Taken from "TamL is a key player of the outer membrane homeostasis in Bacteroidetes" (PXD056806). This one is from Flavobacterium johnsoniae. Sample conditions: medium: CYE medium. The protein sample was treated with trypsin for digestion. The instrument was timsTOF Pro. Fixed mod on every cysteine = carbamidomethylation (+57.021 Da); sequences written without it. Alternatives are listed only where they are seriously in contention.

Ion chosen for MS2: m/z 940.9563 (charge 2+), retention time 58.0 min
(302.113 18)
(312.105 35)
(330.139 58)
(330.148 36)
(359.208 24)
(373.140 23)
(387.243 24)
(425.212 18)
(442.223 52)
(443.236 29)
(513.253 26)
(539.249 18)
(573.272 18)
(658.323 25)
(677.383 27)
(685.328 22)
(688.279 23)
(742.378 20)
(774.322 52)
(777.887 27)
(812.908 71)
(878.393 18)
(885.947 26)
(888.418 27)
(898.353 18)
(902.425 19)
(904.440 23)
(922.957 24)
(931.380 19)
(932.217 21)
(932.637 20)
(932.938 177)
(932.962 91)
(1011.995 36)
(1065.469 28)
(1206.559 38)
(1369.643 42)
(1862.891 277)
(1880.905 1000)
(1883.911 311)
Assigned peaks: 442.22 is b_4 | 904.44 is b_8 | 902.43 is y_7-H2O | 658.32 is b_6-H2O | 774.32 is b_7-NH3 | 1880.91 is p
Peptide: QEALAYDLGEDWSQKK
Probability: 60%
Precursor neutral mass: 1879.898 Da